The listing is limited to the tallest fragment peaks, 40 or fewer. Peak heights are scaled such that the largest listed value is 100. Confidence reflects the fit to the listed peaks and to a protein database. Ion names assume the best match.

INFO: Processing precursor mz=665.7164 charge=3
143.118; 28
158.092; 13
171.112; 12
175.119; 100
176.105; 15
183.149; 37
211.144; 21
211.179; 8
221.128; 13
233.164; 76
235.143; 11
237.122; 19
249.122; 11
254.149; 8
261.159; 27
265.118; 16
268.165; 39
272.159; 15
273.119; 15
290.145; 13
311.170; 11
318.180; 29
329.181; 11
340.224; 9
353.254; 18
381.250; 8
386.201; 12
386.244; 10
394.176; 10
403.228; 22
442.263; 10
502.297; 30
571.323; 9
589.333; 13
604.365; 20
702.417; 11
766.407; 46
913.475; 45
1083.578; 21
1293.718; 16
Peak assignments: 175.119 [y1 +R] | 290.145 [y2 +D] | 403.228 [y3 +L] | 502.297 [y4 +V] | 766.407 [y6 +TY] | 913.475 [y7 +F] | 1083.578 [y9 +GI] | 1293.718 [y11 +PL] | 261.159 [b2 +FI] | 318.180 [b3 +G] | 589.333 [b6 +ITG] | 702.417 [b7 +L] | 158.092 [y1-NH3] | 273.119 [y2-NH3] | 386.201 [y3-NH3] | 571.323 [b6-H2O] | 233.164 [a2] | 143.118 [internal-IG-CO] | 171.112 [internal-IG] | 183.149 [internal-LP-CO] | 211.144 [internal-LP] | 221.128 [internal-FT-CO] | 237.122 [internal-TY-CO] | 249.122 [internal-FT] | 254.149 [internal-GIT-H2O] | 265.118 [internal-TY] | 268.165 [internal-GLP] | 272.159 [internal-GIT] | 329.181 [internal-GITG] | 381.250 [internal-GLPL]
Candidates, best first:
1. FIGITGLPLGIFTYVLDR (99%)
Modified residues: none
Chemical formula: C97H151N21O24
Explained intensity: 86%
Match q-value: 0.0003
Observed mass: 1994.127 Da
Residues the ladder does not order: F1-I2, I4-G6, P8-L9, G10-I11, T13-Y14

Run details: Protein cleavage by trypsin. Frag. method: HCD.